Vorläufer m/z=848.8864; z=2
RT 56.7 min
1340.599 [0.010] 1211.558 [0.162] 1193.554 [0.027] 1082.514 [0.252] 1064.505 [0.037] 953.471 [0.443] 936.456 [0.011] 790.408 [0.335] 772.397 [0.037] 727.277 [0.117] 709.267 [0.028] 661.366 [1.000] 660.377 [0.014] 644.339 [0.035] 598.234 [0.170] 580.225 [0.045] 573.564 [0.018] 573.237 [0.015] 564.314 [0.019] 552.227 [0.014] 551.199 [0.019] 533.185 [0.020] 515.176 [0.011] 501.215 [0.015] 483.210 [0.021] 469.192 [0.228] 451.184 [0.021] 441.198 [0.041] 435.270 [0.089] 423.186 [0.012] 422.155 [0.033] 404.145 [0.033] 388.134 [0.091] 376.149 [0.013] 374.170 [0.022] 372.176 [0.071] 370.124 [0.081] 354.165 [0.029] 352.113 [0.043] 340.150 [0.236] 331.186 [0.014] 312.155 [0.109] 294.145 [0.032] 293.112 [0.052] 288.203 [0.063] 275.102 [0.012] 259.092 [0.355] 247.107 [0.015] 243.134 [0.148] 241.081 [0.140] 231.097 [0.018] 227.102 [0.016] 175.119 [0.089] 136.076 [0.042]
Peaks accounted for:
175.119  y1 +R
288.203  y2 +L
435.270  y3 +F
564.314  y4 +Q[Deamidated]
661.366  y5 +P
790.408  y6 +E
953.471  y7 +Y
1082.514  y8 +E
1211.558  y9 +E
1340.599  y10 +E
644.339  y5-NH3
772.397  y6-H2O
1064.505  y8-H2O
1193.554  y9-H2O
340.150  b3-NH3
469.192  b4-NH3
598.234  b5-NH3
727.277  b6-NH3
227.102  int EP
231.097  int EE-CO
241.081  int EE-H2O
243.134  int LE
259.092  int EE
275.102  int EY-H2O
293.112  int EY
354.165  int LEE-H2O
370.124  int EEE-H2O
372.176  int LEE
374.170  int PQ[Deamidated]F
388.134  int EEE
404.145  int EEY-H2O
422.155  int EEY
501.215  int LEEE
551.199  int EEEY
136.076  immonium Y
Candidate: QDLEEEYEPQ[Deamidated]FLR (confident, 99%)
Mods: deamidation on Q10 | Monoisotopic mass: 1695.7628 Da | Cleavages seen: 10 of 12 | Stretches of unproven order: Q1-L3

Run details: Sample: Homo sapiens. Cleavage enzyme: trypsin. The fragments were produced by HCD.